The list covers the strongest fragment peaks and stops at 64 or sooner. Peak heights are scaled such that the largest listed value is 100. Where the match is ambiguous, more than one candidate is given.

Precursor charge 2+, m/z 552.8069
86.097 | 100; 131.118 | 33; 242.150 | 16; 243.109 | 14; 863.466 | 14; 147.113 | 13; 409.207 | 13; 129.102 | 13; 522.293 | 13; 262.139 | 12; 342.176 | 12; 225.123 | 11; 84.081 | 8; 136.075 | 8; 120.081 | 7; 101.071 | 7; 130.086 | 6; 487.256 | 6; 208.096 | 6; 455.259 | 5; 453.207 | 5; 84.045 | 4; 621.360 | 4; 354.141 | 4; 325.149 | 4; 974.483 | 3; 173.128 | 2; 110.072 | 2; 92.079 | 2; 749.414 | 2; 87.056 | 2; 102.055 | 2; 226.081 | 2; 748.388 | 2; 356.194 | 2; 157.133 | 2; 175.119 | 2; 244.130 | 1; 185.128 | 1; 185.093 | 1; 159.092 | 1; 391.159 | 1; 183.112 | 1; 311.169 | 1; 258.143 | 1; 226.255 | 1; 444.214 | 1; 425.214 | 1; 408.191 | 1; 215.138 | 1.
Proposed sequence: LQNQVLFDK
Confidence: almost certain, 99%
Lower-ranked matches: none found
Monoisotopic mass: 1103.5975 Da; Intensity explained: 76%; Bonds covered: 7 of 8; Residues whose order the peaks leave open: L1-Q2
Fragment ions:
imm. Q-NH3: 84.045
imm. K-NH3: 84.081
imm. L/I: 86.097
imm. N: 87.056
imm. Q: 101.071
imm. F: 120.081
y1-H2O: 129.102
y1-NH3: 130.086
y1: 147.113
b2-NH3: 225.123
b2: 242.150
int. QN: 243.109
y2-H2O: 244.130
y2: 262.139
int. NQV: 342.176
b3: 356.194
y3: 409.207
int. NQVL: 455.259
y8-H2O^2: 487.256
y4: 522.293
y5: 621.360
y6: 749.414
y7: 863.466

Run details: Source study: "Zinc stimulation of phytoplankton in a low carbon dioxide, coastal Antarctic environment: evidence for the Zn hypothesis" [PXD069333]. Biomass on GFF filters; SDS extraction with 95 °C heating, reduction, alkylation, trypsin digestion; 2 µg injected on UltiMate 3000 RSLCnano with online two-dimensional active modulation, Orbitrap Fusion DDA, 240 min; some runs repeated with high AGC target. The sample was digested using trypsin. Measurements were performed with Orbitrap Fusion as the instrument.